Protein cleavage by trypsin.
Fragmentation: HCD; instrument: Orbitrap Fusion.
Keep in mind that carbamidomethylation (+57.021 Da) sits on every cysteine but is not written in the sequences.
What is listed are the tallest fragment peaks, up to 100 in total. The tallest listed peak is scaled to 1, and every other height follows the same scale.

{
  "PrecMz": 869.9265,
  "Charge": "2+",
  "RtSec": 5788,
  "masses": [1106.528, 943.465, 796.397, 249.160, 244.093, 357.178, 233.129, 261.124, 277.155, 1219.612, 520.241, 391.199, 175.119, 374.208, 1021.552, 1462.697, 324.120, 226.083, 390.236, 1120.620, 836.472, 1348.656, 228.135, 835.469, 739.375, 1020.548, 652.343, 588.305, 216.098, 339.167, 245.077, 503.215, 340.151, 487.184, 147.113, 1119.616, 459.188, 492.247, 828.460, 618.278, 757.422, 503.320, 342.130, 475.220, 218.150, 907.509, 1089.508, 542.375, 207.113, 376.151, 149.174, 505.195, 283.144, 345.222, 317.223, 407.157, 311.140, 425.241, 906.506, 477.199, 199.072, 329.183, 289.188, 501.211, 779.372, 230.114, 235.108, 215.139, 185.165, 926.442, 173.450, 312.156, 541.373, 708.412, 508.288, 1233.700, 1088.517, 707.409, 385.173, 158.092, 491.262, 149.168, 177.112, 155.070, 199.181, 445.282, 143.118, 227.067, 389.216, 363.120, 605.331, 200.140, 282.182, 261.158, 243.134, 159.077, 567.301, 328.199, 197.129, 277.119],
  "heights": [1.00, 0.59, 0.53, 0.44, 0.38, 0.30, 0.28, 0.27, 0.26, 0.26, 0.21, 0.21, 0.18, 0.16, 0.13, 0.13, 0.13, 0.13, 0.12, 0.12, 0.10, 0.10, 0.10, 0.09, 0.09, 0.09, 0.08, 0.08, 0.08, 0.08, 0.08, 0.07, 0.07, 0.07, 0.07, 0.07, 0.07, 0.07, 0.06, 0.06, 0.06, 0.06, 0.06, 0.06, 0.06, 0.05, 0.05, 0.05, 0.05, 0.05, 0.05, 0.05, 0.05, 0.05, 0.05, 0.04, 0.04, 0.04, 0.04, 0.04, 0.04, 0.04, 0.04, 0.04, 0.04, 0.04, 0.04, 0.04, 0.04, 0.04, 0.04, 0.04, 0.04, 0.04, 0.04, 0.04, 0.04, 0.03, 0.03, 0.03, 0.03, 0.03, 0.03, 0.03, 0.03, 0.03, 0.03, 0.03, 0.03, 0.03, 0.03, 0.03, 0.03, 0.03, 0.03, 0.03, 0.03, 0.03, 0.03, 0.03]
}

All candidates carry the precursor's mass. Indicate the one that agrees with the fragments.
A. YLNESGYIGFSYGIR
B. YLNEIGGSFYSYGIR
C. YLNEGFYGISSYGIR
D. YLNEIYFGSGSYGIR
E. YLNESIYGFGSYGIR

Choose D, YLNEIYFGSGSYGIR. Counting the matched b and y ions gives 9 for A, 10 for B, 9 for C, 13 for D and 10 for E.

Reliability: very high, 99%
Assignments: y10+ 1106.528, b7+ 943.465, a2+ 249.160, int NE 244.093, int LNE 357.178, b2+ 277.155, y11+ 1219.612, b4+ 520.241, b3+ 391.199, y1+ 175.119, y13+ 1462.697, int NE-H2O 226.083, y12+ 1348.656, int LN 228.135, y7+ 739.375, y6+ 652.343, int NE-CO 216.098, int LNE-H2O 339.167, b4-NH3+ 503.215, a4+ 492.247, y10-NH3+ 1089.508, int YF-CO 283.144, y3+ 345.222, int YF 311.140, int EI-CO 215.139, y4+ 508.288, y10-H2O+ 1088.517, y1-NH3+ 158.092, y4-NH3+ 491.262, int LN-CO 200.140, int EI 243.134, y3-NH3+ 328.199
Probably mixed in: EDPYLVNAGAGFITAAK, 2+, precursor 868.95. Ions: y1+ 147.113, y2+ 218.150, b2+ 245.077, y3+ 289.188, b3+ 342.130, y4+ 390.236, y5+ 503.320, b4+ 505.195, b5+ 618.278, y7+ 707.409, y9+ 835.469, y10+ 906.506, y11+ 1020.548, y12+ 1119.616